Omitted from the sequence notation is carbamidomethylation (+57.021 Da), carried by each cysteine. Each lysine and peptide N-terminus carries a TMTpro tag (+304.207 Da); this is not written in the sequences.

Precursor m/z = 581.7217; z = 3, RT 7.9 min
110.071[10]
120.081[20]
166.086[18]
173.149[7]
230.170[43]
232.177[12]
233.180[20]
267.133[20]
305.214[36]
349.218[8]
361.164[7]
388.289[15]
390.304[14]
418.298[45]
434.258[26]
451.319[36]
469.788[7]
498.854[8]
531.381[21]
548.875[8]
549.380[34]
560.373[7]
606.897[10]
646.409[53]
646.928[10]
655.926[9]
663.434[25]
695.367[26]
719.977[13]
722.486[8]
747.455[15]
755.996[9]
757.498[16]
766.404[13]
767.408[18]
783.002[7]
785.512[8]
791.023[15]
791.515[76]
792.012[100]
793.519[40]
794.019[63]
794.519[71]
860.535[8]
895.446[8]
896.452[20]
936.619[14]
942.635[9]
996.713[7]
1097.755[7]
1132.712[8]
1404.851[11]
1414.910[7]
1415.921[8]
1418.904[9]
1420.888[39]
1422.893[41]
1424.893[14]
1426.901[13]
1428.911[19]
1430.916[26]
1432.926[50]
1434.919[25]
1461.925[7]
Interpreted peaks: y1 +K 451.319 | y3 +LK 996.713 | y3++ 498.854 | y4 +T 1097.755 | y4++ 549.380 | y5++ +D 606.897 | y6++ +L 663.434 | b1 +L 418.298 | b2 +L 531.381 | b3 +D 646.409 | b4 +T 747.455 | b5 +L 860.535 | b6++ +K 646.928 | a1 390.304 | intact tag 305.214
Candidates:
* LLDTLKK [0.45]
* LIDTIKK [0.45]
Mass alone cannot separate the I and L versions.
Precursor neutral mass: 1742.143 Da

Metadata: The sample derives from Homo sapiens. Experimental condition: run type: fraction series; material: spinal cord tissue; extract: high-pH reversed-phase peptide fraction; fraction: 43. Protein cleavage by trypsin. For these measurements the instrument was Orbitrap Astral and fragmentation was done by HCD.